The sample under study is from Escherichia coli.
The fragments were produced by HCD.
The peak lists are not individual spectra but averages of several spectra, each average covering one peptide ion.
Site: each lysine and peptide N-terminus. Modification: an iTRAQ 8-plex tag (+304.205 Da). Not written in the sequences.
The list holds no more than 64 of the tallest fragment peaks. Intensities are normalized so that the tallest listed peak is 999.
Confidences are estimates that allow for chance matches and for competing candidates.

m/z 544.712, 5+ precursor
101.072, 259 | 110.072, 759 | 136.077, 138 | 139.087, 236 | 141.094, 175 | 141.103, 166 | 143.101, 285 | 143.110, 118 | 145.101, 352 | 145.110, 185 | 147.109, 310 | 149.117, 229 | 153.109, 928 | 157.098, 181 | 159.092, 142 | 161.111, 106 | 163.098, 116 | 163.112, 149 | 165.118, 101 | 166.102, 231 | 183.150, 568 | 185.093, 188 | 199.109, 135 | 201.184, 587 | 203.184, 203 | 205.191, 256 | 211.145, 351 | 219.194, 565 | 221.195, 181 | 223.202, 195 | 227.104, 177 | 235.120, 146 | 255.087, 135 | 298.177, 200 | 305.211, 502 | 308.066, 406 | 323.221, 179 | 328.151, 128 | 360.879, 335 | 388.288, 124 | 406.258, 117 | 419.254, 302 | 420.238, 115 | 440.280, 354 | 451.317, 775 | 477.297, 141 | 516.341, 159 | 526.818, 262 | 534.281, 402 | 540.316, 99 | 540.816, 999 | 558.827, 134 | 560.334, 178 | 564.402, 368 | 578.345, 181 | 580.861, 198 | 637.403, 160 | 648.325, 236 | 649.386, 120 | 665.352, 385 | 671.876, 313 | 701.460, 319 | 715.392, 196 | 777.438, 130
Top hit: NDNKPLSPETWQHLK 0.99
Calculated monoisotopic mass: 2718.5221 Da
Bond coverage: 10 of 14
From protein: Phosphoenolpyruvate carboxykinase (ATP) (pckA, P22259)
Protein positions: 92-106
What each peak is: 101.072 imm(Q), 110.072 imm(H), 159.092 imm(W), 298.177 int PLS, 305.211 cleaved tag, 328.151 int PET, 419.254 b1, 451.317 y1, 534.281 b2, 540.816 b4 2+, 558.827 y6 2+, 564.402 y2, 648.325 b3, 671.876 y8 2+, 701.460 y3, 715.392 y9 2+